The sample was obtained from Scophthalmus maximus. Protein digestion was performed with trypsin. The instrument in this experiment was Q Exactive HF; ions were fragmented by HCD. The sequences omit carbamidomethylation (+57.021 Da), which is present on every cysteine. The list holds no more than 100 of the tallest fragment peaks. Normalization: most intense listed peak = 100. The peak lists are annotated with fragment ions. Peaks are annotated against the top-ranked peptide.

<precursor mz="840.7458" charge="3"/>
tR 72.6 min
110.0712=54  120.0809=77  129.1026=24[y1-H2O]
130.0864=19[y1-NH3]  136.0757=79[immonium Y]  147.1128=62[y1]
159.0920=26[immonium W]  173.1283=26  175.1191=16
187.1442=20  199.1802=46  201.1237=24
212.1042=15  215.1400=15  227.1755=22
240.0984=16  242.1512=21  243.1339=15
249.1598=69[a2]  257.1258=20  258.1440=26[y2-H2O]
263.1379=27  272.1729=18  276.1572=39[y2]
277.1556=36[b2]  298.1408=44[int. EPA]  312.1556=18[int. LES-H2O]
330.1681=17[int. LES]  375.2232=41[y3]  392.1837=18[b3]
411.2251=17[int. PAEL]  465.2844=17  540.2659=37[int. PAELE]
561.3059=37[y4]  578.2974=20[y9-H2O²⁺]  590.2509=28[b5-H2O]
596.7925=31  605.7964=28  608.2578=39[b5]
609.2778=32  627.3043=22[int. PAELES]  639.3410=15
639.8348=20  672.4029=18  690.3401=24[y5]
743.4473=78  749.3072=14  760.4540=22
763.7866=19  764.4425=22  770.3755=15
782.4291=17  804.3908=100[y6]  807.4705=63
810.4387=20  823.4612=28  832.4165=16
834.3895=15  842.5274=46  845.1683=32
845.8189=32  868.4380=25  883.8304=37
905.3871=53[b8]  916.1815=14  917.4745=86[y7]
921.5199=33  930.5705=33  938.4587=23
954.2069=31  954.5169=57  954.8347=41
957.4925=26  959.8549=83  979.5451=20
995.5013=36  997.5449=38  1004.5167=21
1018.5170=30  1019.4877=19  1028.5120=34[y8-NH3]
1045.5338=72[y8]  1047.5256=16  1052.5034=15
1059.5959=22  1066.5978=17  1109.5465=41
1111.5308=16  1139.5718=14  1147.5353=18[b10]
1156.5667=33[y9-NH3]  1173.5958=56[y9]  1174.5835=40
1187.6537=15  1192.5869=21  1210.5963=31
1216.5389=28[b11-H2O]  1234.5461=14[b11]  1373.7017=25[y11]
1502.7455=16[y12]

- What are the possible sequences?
  LYDSEPAELESLQQINEWVEK
Chance of being right: 99%
Other possibilities: none

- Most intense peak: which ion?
  The signal at m/z 804.3908 is annotated y6: the last 6 residues (NEWVEK), charge 1+.

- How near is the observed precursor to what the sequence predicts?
  Calculated m/z: 840.7429; error: +3.5 ppm.

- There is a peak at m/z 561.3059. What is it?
  Peak m/z 561.3059 -> y4: the last 4 residues (WVEK), charge 1+.

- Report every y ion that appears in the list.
  y1, y2, y3, y4, y5, y6, y7, y8, y9, y11 and y12.